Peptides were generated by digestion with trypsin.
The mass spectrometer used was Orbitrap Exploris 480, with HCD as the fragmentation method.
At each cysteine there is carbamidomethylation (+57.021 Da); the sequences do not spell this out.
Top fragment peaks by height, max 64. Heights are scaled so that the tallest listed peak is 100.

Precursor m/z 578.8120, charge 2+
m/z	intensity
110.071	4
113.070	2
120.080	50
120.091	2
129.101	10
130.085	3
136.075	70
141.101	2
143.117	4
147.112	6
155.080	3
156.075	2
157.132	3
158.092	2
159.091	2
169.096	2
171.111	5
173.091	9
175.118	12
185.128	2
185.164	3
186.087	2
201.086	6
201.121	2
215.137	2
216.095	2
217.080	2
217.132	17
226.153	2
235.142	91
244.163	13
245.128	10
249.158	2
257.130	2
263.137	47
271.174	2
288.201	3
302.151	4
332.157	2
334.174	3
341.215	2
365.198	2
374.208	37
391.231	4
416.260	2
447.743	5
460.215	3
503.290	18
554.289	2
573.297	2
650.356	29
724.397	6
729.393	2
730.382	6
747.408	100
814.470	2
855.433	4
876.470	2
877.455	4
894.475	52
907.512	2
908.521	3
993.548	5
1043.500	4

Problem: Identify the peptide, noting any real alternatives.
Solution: YVFPFSQLR 0.99

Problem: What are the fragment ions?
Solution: Imm-F at 120.080, Imm-Y at 136.075, y1-NH3 at 158.092, y1 at 175.118, internal-SQ at 216.095, a2 at 235.142, b2-H2O at 245.128, b2 at 263.137, y2-NH3 at 271.174, y2 at 288.201, internal-PFS at 332.157, y6^2 at 374.208, y3 at 416.260, y7^2 at 447.743, internal-PFSQ at 460.215, y4 at 503.290, internal-PFSQL at 573.297, y5 at 650.356, y6-H2O at 729.393, y6-NH3 at 730.382, y6 at 747.408, y7-H2O at 876.470, y7-NH3 at 877.455, y7 at 894.475, y8 at 993.548

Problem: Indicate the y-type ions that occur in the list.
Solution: y1, y2, y3, y4, y5, y6, y7 and y8.

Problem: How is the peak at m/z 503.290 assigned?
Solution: The peak at m/z 503.290 is y4: the last 4 residues (SQLR), charge 1+.

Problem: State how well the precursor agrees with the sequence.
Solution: Calculated m/z 578.8111 implies an error of +1.5 ppm.

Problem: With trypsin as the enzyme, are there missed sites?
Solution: None were missed.